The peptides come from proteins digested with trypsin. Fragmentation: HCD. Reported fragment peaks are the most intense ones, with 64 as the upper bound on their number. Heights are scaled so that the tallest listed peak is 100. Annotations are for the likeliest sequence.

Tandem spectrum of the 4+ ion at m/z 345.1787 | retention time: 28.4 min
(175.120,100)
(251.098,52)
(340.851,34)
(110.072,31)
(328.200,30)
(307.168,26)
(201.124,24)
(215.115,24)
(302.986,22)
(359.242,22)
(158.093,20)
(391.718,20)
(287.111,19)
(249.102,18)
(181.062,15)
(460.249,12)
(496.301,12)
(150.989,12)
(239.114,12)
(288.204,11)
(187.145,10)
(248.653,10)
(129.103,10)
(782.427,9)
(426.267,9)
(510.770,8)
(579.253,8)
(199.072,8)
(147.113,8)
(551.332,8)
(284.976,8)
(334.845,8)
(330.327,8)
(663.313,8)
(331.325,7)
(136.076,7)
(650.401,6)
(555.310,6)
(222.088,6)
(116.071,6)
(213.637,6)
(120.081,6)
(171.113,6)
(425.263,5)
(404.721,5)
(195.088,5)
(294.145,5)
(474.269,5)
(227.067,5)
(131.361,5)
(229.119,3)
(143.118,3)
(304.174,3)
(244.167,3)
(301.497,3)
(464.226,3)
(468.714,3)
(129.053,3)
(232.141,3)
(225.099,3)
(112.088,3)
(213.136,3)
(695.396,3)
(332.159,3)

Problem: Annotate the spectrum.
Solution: immonium H 110.072, immonium R-17 112.088, y1-17 158.093, y1 175.120, DI-28 internal 201.124, HS internal 225.099, b2-18 227.067, DI internal 229.119, TH internal 239.114, y4^2+ 248.653, y2 288.204, y5-17^2+ 304.174, y8^3+ 307.168, y9^3+ 340.851, y3 359.242, y7^2+ 391.718, y8^2+ 460.249, y4 496.301, y9^2+ 510.770, y6 695.396, y7 782.427

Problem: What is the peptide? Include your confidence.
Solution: EDITHSAQHALR
Probability correct: 0.99
Lower-ranked matches: none

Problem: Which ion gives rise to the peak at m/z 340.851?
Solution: For m/z 340.851, the assignment is y9^3+: the last 9 residues (THSAQHALR), charge 3+.